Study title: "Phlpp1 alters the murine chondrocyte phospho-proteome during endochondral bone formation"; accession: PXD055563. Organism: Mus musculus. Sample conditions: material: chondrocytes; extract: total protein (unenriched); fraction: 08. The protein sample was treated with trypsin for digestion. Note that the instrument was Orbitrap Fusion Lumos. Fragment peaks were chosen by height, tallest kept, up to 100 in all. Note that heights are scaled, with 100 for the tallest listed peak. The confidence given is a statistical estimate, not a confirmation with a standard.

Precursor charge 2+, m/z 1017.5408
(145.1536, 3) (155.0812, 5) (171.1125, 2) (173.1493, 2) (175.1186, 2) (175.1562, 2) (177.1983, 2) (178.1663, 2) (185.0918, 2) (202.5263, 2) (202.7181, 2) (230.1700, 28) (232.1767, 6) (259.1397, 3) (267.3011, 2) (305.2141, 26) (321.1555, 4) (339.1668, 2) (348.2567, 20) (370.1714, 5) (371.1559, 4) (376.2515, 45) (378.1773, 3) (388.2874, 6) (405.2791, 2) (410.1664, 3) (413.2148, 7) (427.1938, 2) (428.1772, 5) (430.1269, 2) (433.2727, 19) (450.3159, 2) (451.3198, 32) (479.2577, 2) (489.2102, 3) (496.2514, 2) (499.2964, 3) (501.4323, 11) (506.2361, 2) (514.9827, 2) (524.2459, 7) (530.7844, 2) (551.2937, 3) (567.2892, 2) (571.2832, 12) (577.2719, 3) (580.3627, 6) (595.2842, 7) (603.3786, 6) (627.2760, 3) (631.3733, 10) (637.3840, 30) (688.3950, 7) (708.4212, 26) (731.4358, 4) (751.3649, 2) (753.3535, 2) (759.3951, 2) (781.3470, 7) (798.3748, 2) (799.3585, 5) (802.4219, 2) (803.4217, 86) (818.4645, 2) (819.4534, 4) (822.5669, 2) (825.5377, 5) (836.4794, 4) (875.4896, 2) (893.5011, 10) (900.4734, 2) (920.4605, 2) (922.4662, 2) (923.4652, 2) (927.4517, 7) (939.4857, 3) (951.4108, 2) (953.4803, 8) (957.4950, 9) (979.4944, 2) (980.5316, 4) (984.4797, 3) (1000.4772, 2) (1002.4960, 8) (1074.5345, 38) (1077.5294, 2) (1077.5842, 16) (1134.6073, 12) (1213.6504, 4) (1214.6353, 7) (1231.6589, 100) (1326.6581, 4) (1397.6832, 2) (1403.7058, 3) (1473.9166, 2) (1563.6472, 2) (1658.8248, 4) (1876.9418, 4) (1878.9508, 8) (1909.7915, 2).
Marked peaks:
int. GP 155.08
int. PS 185.09
tag ion 305.21
int. PGPS 339.17
a(1) 348.26
int. PSGQ 370.17
int. PTGD 371.16
b(1) 376.25
a(2) 405.28
b(2) 433.27
y(1) 451.32
int. PGPSGQ 524.25
y(8)-17(2+) 530.78
y(2) 580.36
a(4) 603.38
b(4) 631.37
y(3) 637.38
b(5) 688.40
y(4) 708.42
b(6) 803.42
y(5)-18 818.46
y(5)-17 819.45
y(5) 836.48
y(6)-18 875.49
y(6) 893.50
b(7) 900.47
b(8)-18 939.49
b(8) 957.50
y(7) 980.53
y(8) 1077.58
y(9) 1134.61
y(10)-18 1213.65
y(10)-17 1214.64
y(10) 1231.66
b(12) 1326.66
y(12) 1403.71
y(15) 1658.82
Ranking:
1) [+304.2071]-AGPTGDPGPSGQAGEK[+304.2071] [99%]
Monoisotopic mass: 2033.0675 Da
Intensity explained: 66%
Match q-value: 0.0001
Taxon: Mus musculus
Stretches of unproven order: P3-T4